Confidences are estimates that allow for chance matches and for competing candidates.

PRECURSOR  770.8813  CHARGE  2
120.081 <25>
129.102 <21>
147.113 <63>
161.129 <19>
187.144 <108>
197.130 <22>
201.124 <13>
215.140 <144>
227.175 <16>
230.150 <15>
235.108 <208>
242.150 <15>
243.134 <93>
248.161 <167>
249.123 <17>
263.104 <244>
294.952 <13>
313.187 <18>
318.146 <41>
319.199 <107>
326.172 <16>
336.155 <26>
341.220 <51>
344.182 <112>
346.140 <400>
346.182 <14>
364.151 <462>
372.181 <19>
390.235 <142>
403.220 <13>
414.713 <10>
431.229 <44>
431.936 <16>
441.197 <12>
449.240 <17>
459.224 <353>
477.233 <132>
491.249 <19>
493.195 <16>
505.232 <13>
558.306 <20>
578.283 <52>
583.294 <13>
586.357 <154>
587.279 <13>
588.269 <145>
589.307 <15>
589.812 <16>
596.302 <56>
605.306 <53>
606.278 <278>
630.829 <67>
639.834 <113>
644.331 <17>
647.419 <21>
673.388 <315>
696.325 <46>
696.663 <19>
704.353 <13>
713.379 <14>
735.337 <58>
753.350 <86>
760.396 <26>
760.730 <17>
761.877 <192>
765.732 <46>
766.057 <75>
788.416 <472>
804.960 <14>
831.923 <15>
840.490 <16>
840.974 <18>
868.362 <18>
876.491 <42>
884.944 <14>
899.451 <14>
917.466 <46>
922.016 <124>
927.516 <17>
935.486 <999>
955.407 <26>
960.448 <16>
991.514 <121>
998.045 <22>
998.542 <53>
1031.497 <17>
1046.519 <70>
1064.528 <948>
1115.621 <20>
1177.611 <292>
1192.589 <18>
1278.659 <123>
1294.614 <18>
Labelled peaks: 147.113 -> y1 +K, 248.161 -> y2 +T, 319.199 -> y3 +A, 390.235 -> y4 +A, 586.357 -> y6 +PV, 673.388 -> y7 +S, 788.416 -> y8 +D, 935.486 -> y9 +F, 1064.528 -> y10 +E, 1177.611 -> y11 +L, 589.307 -> y11^2+, 1278.659 -> y12 +T, 639.834 -> y12^2+, 263.104 -> b2 +DF, 364.151 -> b3 +T, 477.233 -> b4 +L, 606.278 -> b5 +E, 753.350 -> b6 +F, 955.407 -> b8 +DS, 129.102 -> y1-H2O, 230.150 -> y2-H2O, 1046.519 -> y10-H2O, 630.829 -> y12-H2O^2+, 346.140 -> b3-H2O, 459.224 -> b4-H2O, 588.269 -> b5-H2O, 735.337 -> b6-H2O, 235.108 -> a2, 336.155 -> a3, 449.240 -> a4, 578.283 -> a5, 761.877 -> p-H2O^2+, 187.144 -> int. TL-CO, 197.130 -> int. PV, 215.140 -> int. TL, 242.150 -> int. VAA, 243.134 -> int. LE, 249.123 -> int. FT, 326.172 -> int. TLE-H2O, 344.182 -> int. TLE, 491.249 -> int. FTLE, 505.232 -> int. LEFD, 120.081 -> immonium F, 589.812 -> y11^2+ 13C
Possible identities:
1. DFTLEFDSPVAATK [0.99]
Modifications: none
Chemical formula: C70H105N15O24
Calculated monoisotopic mass: 1539.7457 Da
Precursor mass error: +1.5 ppm
Intensity explained: 84%
Neutral mass: 1539.748 Da
Order taken from the database: D1-F2, P9-V10

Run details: The biological source of the sample is Homo sapiens. Fragmentation | HCD.